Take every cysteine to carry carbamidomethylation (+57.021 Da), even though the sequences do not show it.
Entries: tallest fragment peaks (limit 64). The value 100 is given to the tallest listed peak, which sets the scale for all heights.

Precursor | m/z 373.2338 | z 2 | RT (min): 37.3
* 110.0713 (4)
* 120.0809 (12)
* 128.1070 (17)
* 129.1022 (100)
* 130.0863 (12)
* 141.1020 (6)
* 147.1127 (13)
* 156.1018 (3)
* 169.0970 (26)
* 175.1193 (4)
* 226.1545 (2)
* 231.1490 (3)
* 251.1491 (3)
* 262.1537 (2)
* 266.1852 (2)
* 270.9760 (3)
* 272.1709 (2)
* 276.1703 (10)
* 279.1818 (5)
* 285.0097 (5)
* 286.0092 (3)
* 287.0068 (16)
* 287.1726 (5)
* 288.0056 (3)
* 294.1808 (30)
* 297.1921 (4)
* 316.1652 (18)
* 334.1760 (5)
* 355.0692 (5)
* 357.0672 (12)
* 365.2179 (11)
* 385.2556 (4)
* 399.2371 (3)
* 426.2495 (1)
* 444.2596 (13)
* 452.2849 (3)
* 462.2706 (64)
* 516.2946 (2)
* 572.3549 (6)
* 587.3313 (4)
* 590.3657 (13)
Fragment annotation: 147.1127 y1; 294.1808 y2; 365.2179 y3; 462.2706 y4; 590.3657 y5; 156.1018 b1; 452.2849 b4; 129.1022 y1-H2O; 130.0863 y1-NH3; 276.1703 y2-H2O; 444.2596 y4-H2O; 287.1726 y5-NH3++; 266.1852 b2-H2O; 128.1070 a1; 141.1020 internal PA-CO; 169.0970 internal PA; 226.1545 internal KP; 297.1921 internal KPA; 316.1652 internal PAF; 120.0809 imm F
Proposed peptide: [Acetyl]-LKPAFK
Posterior probability: 95%
Calculated monoisotopic mass: 744.4534 Da | Explained intensity: 79% | Observed mass: 744.453 Da | Order not shown by the fragments: none

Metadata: organism=Homo sapiens. The digest was prepared with trypsin. These are HCD spectra.